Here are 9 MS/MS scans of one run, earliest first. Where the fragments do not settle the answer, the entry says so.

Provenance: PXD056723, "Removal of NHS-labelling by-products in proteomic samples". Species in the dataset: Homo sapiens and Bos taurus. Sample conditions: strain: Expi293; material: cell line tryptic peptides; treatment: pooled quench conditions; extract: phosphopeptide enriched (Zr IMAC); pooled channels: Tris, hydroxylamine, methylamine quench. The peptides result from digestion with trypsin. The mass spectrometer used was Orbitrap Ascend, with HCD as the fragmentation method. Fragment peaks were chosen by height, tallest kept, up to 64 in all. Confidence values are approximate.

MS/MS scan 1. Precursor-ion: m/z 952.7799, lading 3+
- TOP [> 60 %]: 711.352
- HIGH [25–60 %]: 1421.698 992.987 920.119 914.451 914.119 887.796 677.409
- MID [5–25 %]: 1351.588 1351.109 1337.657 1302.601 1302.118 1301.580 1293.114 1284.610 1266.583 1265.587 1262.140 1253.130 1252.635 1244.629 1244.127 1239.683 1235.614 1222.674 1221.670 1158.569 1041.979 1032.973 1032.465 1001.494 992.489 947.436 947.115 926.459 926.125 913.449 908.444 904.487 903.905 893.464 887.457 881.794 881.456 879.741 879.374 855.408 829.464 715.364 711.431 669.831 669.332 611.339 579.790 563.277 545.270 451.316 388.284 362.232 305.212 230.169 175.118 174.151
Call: [TMTpro]-GHTDTEGRPPS[Phospho]PPPT[Phospho]STPEK[TMTpro] - low or [TMTpro]-GHTDTEGRPPS[Phospho]PPPTST[Phospho]PEK[TMTpro] - very low or [TMTpro]-GHTDTEGRPPS[Phospho]PPPTS[Phospho]TPEK[TMTpro] - very low
The peaks do not settle the modification site.
Peak assignments (best match): 711.35 b11-H3PO4++ | 677.41 y3 | 920.12 p-H3PO4+++ | 1421.70 b11-H3PO4 | 451.32 y1 | 715.36 b4 | 305.21 whole tag | 1239.68 y9-H3PO4 | 1337.66 y9 | 579.79 b8++ | 1158.57 b8 | 947.44 b15-H3PO4++ | 563.28 y7-H2O++ | 362.23 b1 | 669.83 y9++ isotope | 669.33 y9++

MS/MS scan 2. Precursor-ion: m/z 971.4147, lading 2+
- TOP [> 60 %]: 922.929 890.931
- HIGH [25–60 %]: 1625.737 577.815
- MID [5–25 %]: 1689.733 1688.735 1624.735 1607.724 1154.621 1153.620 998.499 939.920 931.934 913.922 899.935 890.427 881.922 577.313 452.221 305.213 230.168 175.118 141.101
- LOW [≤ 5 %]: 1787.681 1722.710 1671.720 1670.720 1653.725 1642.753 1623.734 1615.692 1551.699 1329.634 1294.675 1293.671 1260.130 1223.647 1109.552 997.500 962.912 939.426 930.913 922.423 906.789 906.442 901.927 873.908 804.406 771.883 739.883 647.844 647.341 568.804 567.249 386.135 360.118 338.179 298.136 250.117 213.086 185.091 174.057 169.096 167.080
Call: [Acetyl]-METM[Oxidation]AS[Phospho]PGK[TMTpro]DNYR - fairly high
Peak assignments: 577.31 y7++ | 452.22 y3 | 175.12 y1 | 1154.62 y7 isotope | 1153.62 y7 | 305.21 whole tag | 922.42 p-H3PO4++ | 1294.68 y9-H3PO4 isotope | 386.14 b3-H2O | 962.91 p-NH3++ | 567.25 y4 | 647.84 y9-H3PO4++ isotope | 647.34 y9-H3PO4++ | 1293.67 y9-H3PO4 | 174.06 b1 | 338.18 y2 | 568.80 y7-NH3++

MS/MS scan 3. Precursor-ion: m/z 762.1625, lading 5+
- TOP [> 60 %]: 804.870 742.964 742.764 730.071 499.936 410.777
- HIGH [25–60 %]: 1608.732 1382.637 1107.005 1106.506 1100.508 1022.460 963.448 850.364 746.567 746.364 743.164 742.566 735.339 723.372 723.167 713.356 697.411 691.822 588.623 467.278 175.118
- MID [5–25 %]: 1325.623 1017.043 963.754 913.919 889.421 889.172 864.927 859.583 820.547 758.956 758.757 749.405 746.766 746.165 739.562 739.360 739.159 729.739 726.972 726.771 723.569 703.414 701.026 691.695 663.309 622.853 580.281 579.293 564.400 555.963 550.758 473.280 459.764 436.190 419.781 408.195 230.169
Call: [TMTpro]-K[TMTpro]T[Phospho]PEGRAS[Phospho]PAPGSGHPEGPGAHLDMNSLDR - fairly high
Peak assignments: 742.76 p-H3PO4^5 isotope | 410.78 b2-H3PO4++ | 742.96 p-H3PO4^5 2nd isotope | 804.87 y15++ | 175.12 y1 | 742.57 p-H3PO4^5 | 1022.46 y20++ | 735.34 y6 | 850.36 y7 | 1107.01 y22++ isotope | 963.45 y8 | 691.82 y13++ | 743.16 p-H3PO4^5 3rd isotope | 1100.51 y9 | 1106.51 y22++ | 1608.73 y15 | 588.62 b10+++ | 1382.64 y13 | 758.96 p-NH3^5 isotope | 758.76 p-NH3^5 | 459.76 b2++ | 436.19 PGSGH internal | 663.31 y12++ | 963.75 y28+++ | 749.41 b8-H3PO4++ | 820.55 b2-H3PO4 | 1325.62 y12 | 550.76 y9++

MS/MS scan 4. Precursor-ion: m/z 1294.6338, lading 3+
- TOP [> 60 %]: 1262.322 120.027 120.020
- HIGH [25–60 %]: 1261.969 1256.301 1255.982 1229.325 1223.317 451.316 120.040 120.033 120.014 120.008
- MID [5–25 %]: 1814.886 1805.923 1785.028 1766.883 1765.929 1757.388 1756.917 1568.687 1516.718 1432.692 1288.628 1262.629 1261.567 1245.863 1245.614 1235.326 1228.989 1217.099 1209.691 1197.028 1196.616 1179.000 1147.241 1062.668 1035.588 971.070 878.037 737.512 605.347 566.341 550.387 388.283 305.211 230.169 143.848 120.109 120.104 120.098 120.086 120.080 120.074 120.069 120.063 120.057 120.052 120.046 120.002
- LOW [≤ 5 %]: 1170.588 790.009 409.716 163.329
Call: [TMTpro]-K[TMTpro]VEEDLK[TMTpro]ADEPSS[Phospho]EES[Phospho]DLEIDK[TMTpro] - very low or [TMTpro]-K[TMTpro]VEEDLK[TMTpro]ADEPS[Phospho]SEES[Phospho]DLEIDK[TMTpro] - very low or [TMTpro]-K[TMTpro]VEEDLK[TMTpro]ADEPS[Phospho]S[Phospho]EESDLEIDK[TMTpro] - very low
The peaks do not settle the modification site.
Peak assignments (best match): 1261.97 p-H3PO4+++ | 451.32 y1 | 1035.59 b10++ | 305.21 whole tag | 971.07 b9++ | 1209.69 b5 | 566.34 y2 | 605.35 b5++ | 1288.63 p-H2O+++ | 737.51 b1 | 878.04 b7++

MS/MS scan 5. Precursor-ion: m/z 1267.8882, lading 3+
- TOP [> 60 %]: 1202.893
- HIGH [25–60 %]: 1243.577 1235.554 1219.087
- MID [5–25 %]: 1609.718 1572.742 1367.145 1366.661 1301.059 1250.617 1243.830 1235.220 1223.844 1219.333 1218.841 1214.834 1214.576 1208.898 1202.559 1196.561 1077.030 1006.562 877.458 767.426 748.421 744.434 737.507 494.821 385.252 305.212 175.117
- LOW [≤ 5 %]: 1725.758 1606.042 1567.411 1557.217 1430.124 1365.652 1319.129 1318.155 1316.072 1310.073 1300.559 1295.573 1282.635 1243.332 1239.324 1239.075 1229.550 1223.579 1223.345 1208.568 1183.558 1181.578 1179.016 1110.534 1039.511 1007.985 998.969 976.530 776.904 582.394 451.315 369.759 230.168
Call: [TMTpro]-ARTDEVPAGGS[Phospho]RS[Phospho]EAEDEDDEDYVPYVPLR - fairly high
Peak assignments: 1006.56 y8 | 744.43 y6 | 748.42 b4 | 1235.22 p-H3PO4+++ | 175.12 y1 | 1609.72 y13 | 877.46 b5 | 305.21 whole tag | 385.25 y3 | 1250.62 y10 | 1365.65 y11 | 976.53 b6

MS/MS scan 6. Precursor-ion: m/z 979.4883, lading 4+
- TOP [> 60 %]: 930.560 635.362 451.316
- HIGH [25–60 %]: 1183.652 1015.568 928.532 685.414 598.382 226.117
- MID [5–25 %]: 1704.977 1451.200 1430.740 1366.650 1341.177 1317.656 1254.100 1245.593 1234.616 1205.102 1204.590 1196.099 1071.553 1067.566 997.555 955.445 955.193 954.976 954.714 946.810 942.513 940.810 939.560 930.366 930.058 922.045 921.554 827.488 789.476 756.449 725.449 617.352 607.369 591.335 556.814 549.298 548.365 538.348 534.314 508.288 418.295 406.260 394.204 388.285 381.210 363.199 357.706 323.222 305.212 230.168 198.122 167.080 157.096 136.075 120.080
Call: [TMTpro]-TQTPPVSPAPQPTEERLPSS[Phospho]PVYEDAASFK[TMTpro] - medium or [TMTpro]-TQTPPVSPAPQPTEERLPS[Phospho]SPVYEDAASFK[TMTpro] - very low
The peaks do not settle the modification site.
Peak assignments (best match): 635.36 b3 | 451.32 y1 | 685.41 y3 | 1015.57 b7 | 226.12 PQ internal | 598.38 y2 | 1183.65 b9 | 928.53 b6 | 1254.10 y19++ | 1205.10 y19-H3PO4++ | 756.45 y4 | 305.21 whole tag | 534.31 b2 | 381.21 PPVS internal | 997.56 b7-H2O | 1366.65 y21++ | 607.37 a3 | 827.49 y5 | 120.08 immonium F | 617.35 b3-H2O | 1317.66 y21-H3PO4++ | 1234.62 y8 | 1067.57 b17++ | 942.51 y6 | 1430.74 y10 | 406.26 b1 | 1071.55 y7 | 198.12 PQ-CO internal | 549.30 PPVSPA internal | 136.08 immonium Y | 1341.18 b22++ | 394.20 PAPQ internal

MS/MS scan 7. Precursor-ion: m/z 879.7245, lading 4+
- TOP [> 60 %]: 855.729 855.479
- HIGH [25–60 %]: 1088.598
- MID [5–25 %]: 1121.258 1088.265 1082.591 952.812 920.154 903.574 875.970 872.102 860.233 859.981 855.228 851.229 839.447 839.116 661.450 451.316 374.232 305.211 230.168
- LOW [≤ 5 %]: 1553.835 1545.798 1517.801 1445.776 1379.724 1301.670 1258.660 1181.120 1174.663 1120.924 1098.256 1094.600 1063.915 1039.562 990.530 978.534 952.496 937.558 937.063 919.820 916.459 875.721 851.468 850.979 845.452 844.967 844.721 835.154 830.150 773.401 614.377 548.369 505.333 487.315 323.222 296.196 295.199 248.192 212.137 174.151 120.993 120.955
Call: [TMTpro]-S[Phospho]LGEQDQMTLRPPEK[TMTpro]VDLEPLK[TMTpro] - fairly high
Peak assignments: 661.45 y3 | 451.32 y1 | 903.57 y5 | 855.23 p-H3PO4++++ | 305.21 whole tag | 937.56 y11++ isotope | 916.46 b6-H3PO4 | 487.32 b2-H3PO4 | 937.06 y11++ | 773.40 b11-H3PO4++ | 1545.80 b11-H3PO4

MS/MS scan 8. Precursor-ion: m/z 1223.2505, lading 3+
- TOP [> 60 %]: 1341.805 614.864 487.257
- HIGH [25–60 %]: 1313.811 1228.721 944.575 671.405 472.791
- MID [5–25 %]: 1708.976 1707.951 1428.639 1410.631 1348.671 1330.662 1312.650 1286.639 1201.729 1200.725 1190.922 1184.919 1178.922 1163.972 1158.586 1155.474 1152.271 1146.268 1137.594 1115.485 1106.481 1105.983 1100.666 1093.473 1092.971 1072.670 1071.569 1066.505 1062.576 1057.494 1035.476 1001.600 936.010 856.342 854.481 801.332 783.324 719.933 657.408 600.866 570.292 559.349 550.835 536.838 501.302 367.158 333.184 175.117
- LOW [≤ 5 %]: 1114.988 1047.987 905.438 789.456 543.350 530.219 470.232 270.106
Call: [TMTpro]-RVVLGDGVQLPPGDYSTT[Phospho]PGGTLFSTT[Phospho]PGGTR - medium or [TMTpro]-RVVLGDGVQLPPGDYSTT[Phospho]PGGTLFS[Phospho]TTPGGTR - very low
The peaks do not settle the modification site.
Peak assignments (best match): 487.26 y5 | 614.86 b9++ | 1341.81 b10 | 671.41 b10++ | 1313.81 a10 | 944.58 b6 | 472.79 b6++ | 1228.72 b9 | 1428.64 y14 | 1330.66 y14-H3PO4 | 1071.57 b18-H3PO4++ | 367.16 PPGD internal | 1100.67 b8 | 854.48 b14++ | 550.84 b8++ | 570.29 y6-H3PO4 | 175.12 y1 | 1163.97 y22++ | 1072.67 a8 | 1707.95 b14 | 1201.73 a9 isotope | 1115.49 y22-H3PO4++ isotope | 719.93 b11++ | 856.34 y8 | 1410.63 y14-H2O | 936.01 b15++ | 1200.73 a9 | 1001.60 b7 | 501.30 b7++ | 333.18 y3 | 530.22 PPGDY internal | 1114.99 y22-H3PO4++ | 470.23 y5-NH3 | 905.44 y9-H3PO4 | 270.11 PGD internal | 543.35 b2-NH3

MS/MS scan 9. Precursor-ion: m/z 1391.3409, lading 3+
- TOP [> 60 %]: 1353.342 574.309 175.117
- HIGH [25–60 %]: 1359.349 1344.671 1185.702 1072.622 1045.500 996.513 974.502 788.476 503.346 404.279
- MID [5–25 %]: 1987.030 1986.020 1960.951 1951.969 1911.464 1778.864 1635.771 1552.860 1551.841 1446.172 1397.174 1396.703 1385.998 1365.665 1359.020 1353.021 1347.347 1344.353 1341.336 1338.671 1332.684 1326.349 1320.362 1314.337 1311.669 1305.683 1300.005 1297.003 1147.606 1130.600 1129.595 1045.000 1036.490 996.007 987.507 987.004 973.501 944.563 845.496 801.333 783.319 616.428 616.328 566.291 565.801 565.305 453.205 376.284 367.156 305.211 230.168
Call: [TMTpro]-VVLGDGVQLPPGDYSTT[Phospho]PGGTLFSTT[Phospho]PGGTRIIYDR - very low or [TMTpro]-VVLGDGVQLPPGDYSTT[Phospho]PGGTLFS[Phospho]TTPGGTRIIYDR - very low or [TMTpro]-VVLGDGVQLPPGDYS[Phospho]TTPGGTLFSTT[Phospho]PGGTRIIYDR - very low or [TMTpro]-VVLGDGVQLPPGDYSTT[Phospho]PGGT[Phospho]LFSTTPGGTRIIYDR - very low
The peaks do not settle the modification site.
Peak assignments (best match): 574.31 y10++ | 175.12 y1 | 1185.70 b9 | 788.48 b5 | 1072.62 b8 | 404.28 b1 | 996.51 y19-H3PO4++ isotope | 1045.50 y19++ isotope | 503.35 b2 | 944.56 b7 | 1147.61 y10 | 996.01 y19-H3PO4++ | 616.43 b3 | 1045.00 y19++ | 1987.03 b17-H3PO4 isotope | 845.50 b6 | 376.28 a1 | 1130.60 y10-H2O isotope | 1129.60 y10-H2O | 305.21 whole tag | 367.16 PPGD internal | 566.29 y4 | 1986.02 b17-H3PO4 | 1036.49 y19-NH3++ | 1551.84 b13 | 565.80 y10-NH3++ | 565.31 y10-H2O++ | 453.21 y3